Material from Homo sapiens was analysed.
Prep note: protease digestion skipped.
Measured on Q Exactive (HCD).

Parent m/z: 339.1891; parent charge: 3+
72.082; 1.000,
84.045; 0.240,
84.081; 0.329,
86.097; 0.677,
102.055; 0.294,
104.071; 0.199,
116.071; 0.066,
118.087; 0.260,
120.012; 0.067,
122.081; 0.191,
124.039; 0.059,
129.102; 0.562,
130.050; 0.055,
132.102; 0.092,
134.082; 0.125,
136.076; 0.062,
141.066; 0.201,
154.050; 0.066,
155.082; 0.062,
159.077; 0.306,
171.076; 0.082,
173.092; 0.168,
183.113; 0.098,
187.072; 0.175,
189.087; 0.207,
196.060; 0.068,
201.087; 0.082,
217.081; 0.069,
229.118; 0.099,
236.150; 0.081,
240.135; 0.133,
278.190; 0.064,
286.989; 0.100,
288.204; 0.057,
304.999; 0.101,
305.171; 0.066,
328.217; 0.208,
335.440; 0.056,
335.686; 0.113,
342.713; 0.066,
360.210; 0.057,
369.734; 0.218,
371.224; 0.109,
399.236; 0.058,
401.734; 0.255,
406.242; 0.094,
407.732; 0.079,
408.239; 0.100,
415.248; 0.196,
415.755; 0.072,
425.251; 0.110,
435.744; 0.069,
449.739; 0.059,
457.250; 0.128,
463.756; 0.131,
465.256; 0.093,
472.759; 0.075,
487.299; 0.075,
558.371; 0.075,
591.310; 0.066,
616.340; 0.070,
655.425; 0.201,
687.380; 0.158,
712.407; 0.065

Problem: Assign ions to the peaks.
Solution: y1 +L 132.10, y2 +R 288.20, y4 +AQ 487.30, y5 +E 616.34, y6 +A 687.38, y7++ +K 408.24, y8++ +E 472.76, b2 +AE 201.09, y3-NH3 399.24, y8-H2O++ 463.76, a2 173.09, imm(E-H2O) 84.05, imm(K-NH3) 84.08, imm(L/I) 86.10, imm(E) 102.06

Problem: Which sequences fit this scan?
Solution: AEKAEAQRL
Conf.: 99%

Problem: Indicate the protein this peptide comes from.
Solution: Guanylate-binding protein 5 (GBP5, Q96PP8), residues 496 to 504.